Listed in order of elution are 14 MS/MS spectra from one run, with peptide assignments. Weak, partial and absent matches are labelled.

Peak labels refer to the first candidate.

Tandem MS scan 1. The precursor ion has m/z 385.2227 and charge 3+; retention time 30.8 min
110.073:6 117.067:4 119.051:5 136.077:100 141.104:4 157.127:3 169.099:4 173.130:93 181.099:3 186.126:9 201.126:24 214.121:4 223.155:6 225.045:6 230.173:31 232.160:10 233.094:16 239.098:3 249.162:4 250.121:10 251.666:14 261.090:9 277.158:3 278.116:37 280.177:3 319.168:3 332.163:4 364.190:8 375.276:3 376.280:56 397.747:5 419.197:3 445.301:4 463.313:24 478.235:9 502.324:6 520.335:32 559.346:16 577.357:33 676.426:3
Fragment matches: imm Y 136.077, a2 173.130, int(NV-CO) 186.126, b2 201.126, int(NV) 214.121, y2-H2O^2 223.155, intact tag 230.173, y2^2 232.160, int(LY-CO) 249.162, int(YN-CO) 250.121, y3-H2O^2 251.666, int(LY) 277.158, int(YN) 278.116, y4-H2O^2 280.177, b3 364.190, y1 376.280, y2-H2O 445.301, y2 463.313, b4 478.235, y3-H2O 502.324, y3 520.335, y4-H2O 559.346, y4 577.357, y5 676.426
Rank 1: SLYNVGGSK[+229.1629] (99%)
Molecular formula: C48[13C]4H85N12[15N]O16
Precursor error: +10.5 ppm
Share of listed intensity explained: 87%

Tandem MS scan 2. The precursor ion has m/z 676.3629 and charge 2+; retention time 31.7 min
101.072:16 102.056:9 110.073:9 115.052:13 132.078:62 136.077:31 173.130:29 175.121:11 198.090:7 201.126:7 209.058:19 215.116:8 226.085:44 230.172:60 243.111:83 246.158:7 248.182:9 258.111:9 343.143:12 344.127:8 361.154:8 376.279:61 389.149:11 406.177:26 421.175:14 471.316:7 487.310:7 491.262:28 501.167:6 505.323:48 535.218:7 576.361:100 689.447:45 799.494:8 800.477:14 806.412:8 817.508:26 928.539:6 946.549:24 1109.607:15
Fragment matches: imm Q 101.072, imm E 102.056, imm Y 136.077, a2 215.116, b2-NH3 226.085, intact tag 230.172, b2 243.111, int(EQ) 258.111, y1 376.279, b3-NH3 389.149, b3 406.177, int(QYE) 421.175, y2-H2O 487.310, y2 505.323, b4 535.218, y3 576.361, y4 689.447, y5-H2O 799.494, y5-NH3 800.477, y5 817.508, y6-H2O 928.539, y6 946.549, y7 1109.607
Rank 1: NQYEQLAEK[+229.1629] (99%)
Molecular formula: C56[13C]4H95N14[15N]O20
Precursor error: +9.6 ppm
Share of listed intensity explained: 73%

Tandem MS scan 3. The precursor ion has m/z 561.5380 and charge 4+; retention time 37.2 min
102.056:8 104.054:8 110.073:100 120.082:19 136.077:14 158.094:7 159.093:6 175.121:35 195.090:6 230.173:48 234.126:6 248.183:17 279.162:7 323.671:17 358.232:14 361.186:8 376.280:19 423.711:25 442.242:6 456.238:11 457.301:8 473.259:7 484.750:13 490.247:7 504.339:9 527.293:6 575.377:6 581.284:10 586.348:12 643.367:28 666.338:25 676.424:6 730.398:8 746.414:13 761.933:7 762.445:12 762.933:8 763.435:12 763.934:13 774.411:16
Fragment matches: imm E 102.056, imm M 104.054, imm H 110.073, y1-NH3 158.094, y1 175.121, int(HG) 195.090, intact tag 230.173, y5^2 323.671, b1 358.232, y3 361.186, y7^2 423.711, b6^2 456.238, b2 457.301, b7^2 484.750, y13^3 490.247, y10^2 581.284, b3 586.348, b4 643.367, y12^2 666.338, a5 746.414, b5 774.411
Rank 1: [+229.1629]-QVEGMHGLISDAEERGER picked at isotope +1 (99%)
Molecular formula: C89[13C]4H153N28[15N]O33S
Share of listed intensity explained: 69%

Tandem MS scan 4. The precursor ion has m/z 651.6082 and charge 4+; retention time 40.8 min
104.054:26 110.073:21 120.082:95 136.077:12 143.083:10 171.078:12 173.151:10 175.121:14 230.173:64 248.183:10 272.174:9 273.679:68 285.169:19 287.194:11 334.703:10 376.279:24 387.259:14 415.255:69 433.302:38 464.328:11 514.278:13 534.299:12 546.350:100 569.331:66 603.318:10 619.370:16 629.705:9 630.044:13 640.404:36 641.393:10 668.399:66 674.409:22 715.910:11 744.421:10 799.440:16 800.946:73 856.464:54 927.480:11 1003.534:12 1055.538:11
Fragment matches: imm M 104.054, imm F 120.082, int(P[+15.9949]G-CO) 143.083, int(P[+15.9949]G) 171.078, intact tag 230.173, y3^2 273.679, b1 287.194, y1 376.279, a2 387.259, b2 415.255, y2 433.302, y12^3 534.299, y3 546.350, b4 569.331, a5 640.404, b5 668.399, y5 674.409, y10^2 715.910, y11^2 744.421, b6 799.440, y12^2 800.946, b7 856.464, b8 1003.534
Rank 1: [+229.1629]-GQPGVMGFP[+15.9949]GP[+15.9949]K[+229.1629]GNDGAP[+15.9949]GK[+229.1629] (75%)

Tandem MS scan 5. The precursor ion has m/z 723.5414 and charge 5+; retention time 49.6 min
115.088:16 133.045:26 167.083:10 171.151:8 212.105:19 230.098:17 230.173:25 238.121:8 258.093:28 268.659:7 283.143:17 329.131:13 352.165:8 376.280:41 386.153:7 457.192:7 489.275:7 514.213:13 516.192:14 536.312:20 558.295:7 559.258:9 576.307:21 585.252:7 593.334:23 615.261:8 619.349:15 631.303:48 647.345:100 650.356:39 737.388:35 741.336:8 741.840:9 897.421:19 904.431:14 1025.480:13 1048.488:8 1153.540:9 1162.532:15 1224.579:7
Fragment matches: imm C(cam) 133.045, int(PN) 212.105, int(PC[+57.0215]-CO) 230.098, intact tag 230.173, int(PC[+57.0215]) 258.093, y2^2 268.659, int(PNA) 283.143, int(APC[+57.0215]) 329.131, y1 376.280, int(PC[+57.0215]AG) 386.153, int(PC[+57.0215]AGA) 457.192, b2 489.275, int(PNAC[+57.0215]A) 514.213, int(PC[+57.0215]SGN) 516.192, y2 536.312, b3-H2O 558.295, b3 576.307, y3 593.334, int(PC[+57.0215]SGNV) 615.261, a4 619.349, b4 647.345, y4 650.356, y5 737.388, y13^2 741.336, y13^2 iso1 741.840, y6 897.421, b6 904.431, y8 1025.480, b8 1048.488, y10 1153.540, b9 1162.532, y11 1224.579
Rank 1: [+229.1629]-VC[+57.0215]SAPC[+57.0215]SGNVVVGTPNAC[+57.0215]APC[+57.0215]AGAGAC[+57.0215]SGGC[+57.0215]K[+229.1629] picked at isotope +2 (98%)
Molecular formula: C138[13C]8H241N43[15N]2O49S6
Share of listed intensity explained: 84%

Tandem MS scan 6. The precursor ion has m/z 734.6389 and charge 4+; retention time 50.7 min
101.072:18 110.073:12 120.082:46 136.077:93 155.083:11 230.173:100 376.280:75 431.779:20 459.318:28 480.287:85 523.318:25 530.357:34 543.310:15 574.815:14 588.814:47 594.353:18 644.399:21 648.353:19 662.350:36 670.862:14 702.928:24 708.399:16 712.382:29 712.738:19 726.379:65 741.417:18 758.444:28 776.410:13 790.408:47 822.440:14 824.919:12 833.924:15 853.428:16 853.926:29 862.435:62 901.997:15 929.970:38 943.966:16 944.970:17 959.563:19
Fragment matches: imm Q 101.072, imm F 120.082, imm Y 136.077, intact tag 230.173, y1 376.280, y2-CH4SO 459.318, b4^2 480.287, y2 523.318, y3-CH4SO 530.357, b6^2 588.814, y3 594.353, y4-CH4SO 644.399, b7^2 662.350, y4 708.399, b8^2 726.379, y5-CH4SO 758.444, b9^2 790.408, y5 822.440, b10-H2O^2 824.919, b10^2 833.924, b11-H2O^2 853.428, b11-NH3^2 853.926, b11^2 862.435, b12^2 943.966, b4 959.563
Rank 1: [+229.1629]-QK[+229.1629]EN[+0.9840]GC[+57.0215]FQQSGYLLNNAM[+15.9949]K[+229.1629] picked at isotope +1 (75%)

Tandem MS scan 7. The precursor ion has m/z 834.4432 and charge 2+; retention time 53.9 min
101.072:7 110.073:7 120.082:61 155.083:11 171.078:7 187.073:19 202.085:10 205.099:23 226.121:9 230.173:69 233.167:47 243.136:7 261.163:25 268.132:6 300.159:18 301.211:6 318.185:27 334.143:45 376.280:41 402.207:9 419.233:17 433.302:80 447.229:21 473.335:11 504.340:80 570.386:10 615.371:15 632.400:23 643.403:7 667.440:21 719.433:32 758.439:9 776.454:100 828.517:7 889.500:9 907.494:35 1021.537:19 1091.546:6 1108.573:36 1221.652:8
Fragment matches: imm Q 101.072, imm F 120.082, int(GE) 187.073, int(SN) 202.085, int(FG) 205.099, intact tag 230.173, a2 233.167, int(EL) 243.136, b2 261.163, int(GEL) 300.159, b3 318.185, int(FGE) 334.143, y1 376.280, a4 419.233, y2 433.302, b4 447.229, y3 504.340, y4-NH3 615.371, y4 632.400, y5 719.433, y6-H2O 758.439, y6 776.454, y7 907.494, y8 1021.537, y9-NH3 1091.546, y9 1108.573, y10 1221.652
Rank 1: IFGELSNMGSQAGK[+229.1629] (99%)
Molecular formula: C69[13C]4H119N18[15N]O23S
Precursor error: +10.0 ppm
Share of listed intensity explained: 88%

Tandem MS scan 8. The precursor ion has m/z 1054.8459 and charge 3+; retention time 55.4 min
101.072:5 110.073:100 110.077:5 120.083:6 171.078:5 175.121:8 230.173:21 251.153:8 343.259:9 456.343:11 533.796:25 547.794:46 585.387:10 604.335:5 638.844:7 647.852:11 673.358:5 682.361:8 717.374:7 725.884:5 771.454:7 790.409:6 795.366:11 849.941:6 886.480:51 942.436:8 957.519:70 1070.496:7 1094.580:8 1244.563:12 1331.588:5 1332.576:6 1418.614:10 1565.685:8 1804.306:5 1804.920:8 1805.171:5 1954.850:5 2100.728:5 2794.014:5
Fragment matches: imm Q 101.072, imm H 110.073, imm F 120.083, y1 175.121, intact tag 230.173, int(HL) 251.153, b1 343.259, b2 456.343, b8^2 547.794, b3 585.387, b9^2 604.335, b10-H2O^2 638.844, b10^2 647.852, b11-H2O^2 682.361, b12-H2O^2 725.884, b5 771.454, b13-NH3^2 790.409, y8 795.366, b6 886.480, y9 942.436, b7 957.519, y10 1070.496, b8 1094.580, y12 1244.563, y13 1331.588, y15 1565.685, y19 1954.850
Rank 1: [+229.1629]-LLEGEDAHLSSSQFSSSSQFSSGSQSSR picked at isotope +1 (99%)
Molecular formula: C128[13C]4H206N37[15N]O52
Share of listed intensity explained: 82%

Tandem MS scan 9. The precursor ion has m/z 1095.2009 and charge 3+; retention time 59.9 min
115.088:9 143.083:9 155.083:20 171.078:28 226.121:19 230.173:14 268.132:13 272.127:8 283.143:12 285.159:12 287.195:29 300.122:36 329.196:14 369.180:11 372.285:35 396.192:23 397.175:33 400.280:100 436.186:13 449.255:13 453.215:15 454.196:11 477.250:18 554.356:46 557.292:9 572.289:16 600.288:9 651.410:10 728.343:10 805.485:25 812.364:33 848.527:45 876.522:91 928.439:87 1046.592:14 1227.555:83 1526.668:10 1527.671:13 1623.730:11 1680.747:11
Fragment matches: int(P[+15.9949]G-CO) 143.083, int(PG) 155.083, int(P[+15.9949]G) 171.078, int(PQ) 226.121, intact tag 230.173, int(P[+15.9949]GP) 268.132, int(GPQ) 283.143, b1 287.195, int(P[+15.9949]GE) 300.122, y3 329.196, a2 372.285, int(P[+15.9949]GPQ) 396.192, int(PP[+15.9949]GE) 397.175, b2 400.280, int(P[+15.9949]GPQG) 453.215, int(PGPPGA) 477.250, b4 554.356, y5 557.292, b5 651.410, b7 805.485, y17^2 812.364, a8 848.527, b8 876.522, y10 928.439, b10 1046.592, y13 1227.555, y16 1526.668, y16 iso1 1527.671, y17 1623.730, y18 1680.747
Rank 1: [+229.1629]-GLPGPPGAP[+15.9949]GPQGFQGPP[+15.9949]GEP[+15.9949]GEP[+15.9949]GGSGPMGPR (40%)

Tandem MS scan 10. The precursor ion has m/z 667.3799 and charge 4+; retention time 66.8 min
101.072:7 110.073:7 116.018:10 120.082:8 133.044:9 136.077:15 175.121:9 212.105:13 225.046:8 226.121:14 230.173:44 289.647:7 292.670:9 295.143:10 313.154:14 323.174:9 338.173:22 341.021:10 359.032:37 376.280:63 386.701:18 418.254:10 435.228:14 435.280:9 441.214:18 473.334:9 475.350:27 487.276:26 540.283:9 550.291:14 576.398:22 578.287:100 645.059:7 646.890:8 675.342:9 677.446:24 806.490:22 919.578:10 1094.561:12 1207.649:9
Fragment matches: imm Q 101.072, imm C(cam) 133.044, int(PN) 212.105, int(PQ) 226.121, intact tag 230.173, int(PNT-H2O) 295.143, int(PNT) 313.154, int(PPQ) 323.174, y1 376.280, b2 418.254, int(PNTQ) 441.214, y2 475.350, int(PNTQV) 540.283, a3 550.291, y3 576.398, b3 578.287, b4 675.342, y4 677.446, y5 806.490, y6 919.578, b8 1094.561, b9 1207.649
Rank 1: [+229.1629]-TSC[+57.0215]PPPPQIPNTQVIETTVK[+229.1629] picked at isotope +1 (98%)
Molecular formula: C112[13C]8H199N27[15N]2O36S
Share of listed intensity explained: 67%

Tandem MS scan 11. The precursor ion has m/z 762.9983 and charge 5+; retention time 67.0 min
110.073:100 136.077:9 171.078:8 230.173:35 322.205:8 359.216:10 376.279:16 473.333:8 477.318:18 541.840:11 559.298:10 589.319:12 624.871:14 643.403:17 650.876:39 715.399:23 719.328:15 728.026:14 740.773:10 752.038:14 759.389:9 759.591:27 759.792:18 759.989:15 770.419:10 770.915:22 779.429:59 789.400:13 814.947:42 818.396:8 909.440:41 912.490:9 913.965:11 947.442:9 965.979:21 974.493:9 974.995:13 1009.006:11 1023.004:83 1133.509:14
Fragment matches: imm H 110.073, imm Y 136.077, intact tag 230.173, b1 359.216, y1 376.279, y4^2 477.318, y5^2 541.840, b3 559.298, y11^3 589.319, y7^2 650.876, y8^2 715.399, b4 719.328, b18^3 728.026, precursor-NH3^5 759.389, precursor-NH3^5 iso1 759.591, precursor-NH3^5 iso2 759.792, precursor-NH3^5 iso3 759.989, y9-H2O^2 770.419, y9-NH3^2 770.915, y9^2 779.429, y10^2 814.947, b5 818.396, b15^2 909.440, b6 947.442, b16^2 965.979, b17^2 1023.004, b8 1133.509
Rank 1: [+229.1629]-EAEC[+57.0215]VEADSGRLAAELNHAQESMEGYK[+229.1629]K[+229.1629] picked at isotope +1 (98%)
Molecular formula: C152[13C]12H264N41[15N]3O55S2
Share of listed intensity explained: 82%

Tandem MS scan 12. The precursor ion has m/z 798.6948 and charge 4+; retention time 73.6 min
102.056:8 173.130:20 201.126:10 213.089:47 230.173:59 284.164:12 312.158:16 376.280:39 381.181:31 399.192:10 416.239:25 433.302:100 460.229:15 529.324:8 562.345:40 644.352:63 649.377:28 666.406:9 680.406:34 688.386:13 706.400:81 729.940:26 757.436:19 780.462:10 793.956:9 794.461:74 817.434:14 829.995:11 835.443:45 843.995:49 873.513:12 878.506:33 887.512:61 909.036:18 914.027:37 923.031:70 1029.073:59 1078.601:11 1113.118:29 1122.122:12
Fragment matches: imm E 102.056, int(IS-CO) 173.130, int(IS) 201.126, int(PD) 213.089, intact tag 230.173, int(PDV) 312.158, y1 376.280, int(PDVS) 399.192, b2 416.239, y2 433.302, b3 529.324, y3 562.345, b4 644.352, y4 649.377, b9^2 680.406, y5-H2O 688.386, y5 706.400, b10^2 729.940, b5 757.436, b11^2 794.461, y6-H2O 817.434, y6 835.443, b12^2 843.995, b13-H2O^2 878.506, b13^2 887.512, b14-H2O^2 914.027, b14^2 923.031, b16^2 1029.073, b17^2 1078.601, b18-H2O^2 1113.118, b18^2 1122.122
Rank 1: [+229.1629]-ADLDISGTK[+229.1629]VEVSAPDVSIEGSEGK[+229.1629] picked at isotope +1 (99%)
Molecular formula: C129[13C]12H235N30[15N]3O49
Share of listed intensity explained: 90%

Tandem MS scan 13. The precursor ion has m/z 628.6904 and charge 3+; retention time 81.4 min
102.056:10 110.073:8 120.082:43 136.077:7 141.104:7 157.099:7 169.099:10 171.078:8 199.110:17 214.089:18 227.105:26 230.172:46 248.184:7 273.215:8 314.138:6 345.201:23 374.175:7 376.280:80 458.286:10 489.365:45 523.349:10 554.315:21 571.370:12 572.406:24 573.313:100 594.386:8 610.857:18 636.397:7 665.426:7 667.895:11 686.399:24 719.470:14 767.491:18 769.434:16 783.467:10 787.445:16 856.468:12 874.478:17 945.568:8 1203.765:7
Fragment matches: imm E 102.056, imm F 120.082, int(PE-CO) 199.110, int(PE) 227.105, intact tag 230.172, int(SPE) 314.138, b1 345.201, int(PEF) 374.175, y1 376.280, b2 458.286, y2 489.365, y3-CH4SO 572.406, b3 573.313, y3 636.397, b4 686.399, y4-CH4SO 719.470, b5-H2O 769.434, y4 783.467, b5 787.445, b6-H2O 856.468, b6 874.478, y6-CH4SO 945.568
Rank 1: [+229.1629]-DIDITSPEFM[+15.9949]IK[+229.1629] picked at isotope +1 (90%)
Molecular formula: C79[13C]8H141N15[15N]2O26S
Share of listed intensity explained: 74%

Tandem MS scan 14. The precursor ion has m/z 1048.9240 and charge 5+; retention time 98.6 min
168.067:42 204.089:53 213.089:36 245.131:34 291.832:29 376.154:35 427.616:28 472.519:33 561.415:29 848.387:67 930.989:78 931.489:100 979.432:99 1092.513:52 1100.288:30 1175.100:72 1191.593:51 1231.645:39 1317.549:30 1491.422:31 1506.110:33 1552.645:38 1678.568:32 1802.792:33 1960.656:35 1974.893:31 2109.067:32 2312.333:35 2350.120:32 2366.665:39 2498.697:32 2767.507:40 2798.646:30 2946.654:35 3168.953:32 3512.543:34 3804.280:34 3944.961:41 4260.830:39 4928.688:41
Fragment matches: int(PDY) 376.154, b6 848.387, y12^2 930.989, y12^2 iso1 931.489, b7 979.432, b8 1092.513, y16^2 1175.100, b9 1191.593, y17^2 1231.645
Rank 1: [+229.1629]-SESGEEMLVPFQDAPVEVEENTELPDYLPEDESPTK[+229.1629]EQDK[+229.1629] picked at isotope +3 (50%); else [+229.1629]-SESGEEMLVPFQDAPVEVEEN[+0.9840]TELPDYLPEDESPTK[+229.1629]EQDK[+229.1629] picked at isotope +2 (5%)

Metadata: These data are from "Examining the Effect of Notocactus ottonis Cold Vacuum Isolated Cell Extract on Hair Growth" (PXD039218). Experimental condition: organism: Mus musculus; material: skin; treatment: vehicle (propylene glycol, ethanol, water); time: 1 week; fraction: 4. Peptides were generated by digestion with trypsin. Which instrument and fragmentation? Q Exactive and HCD.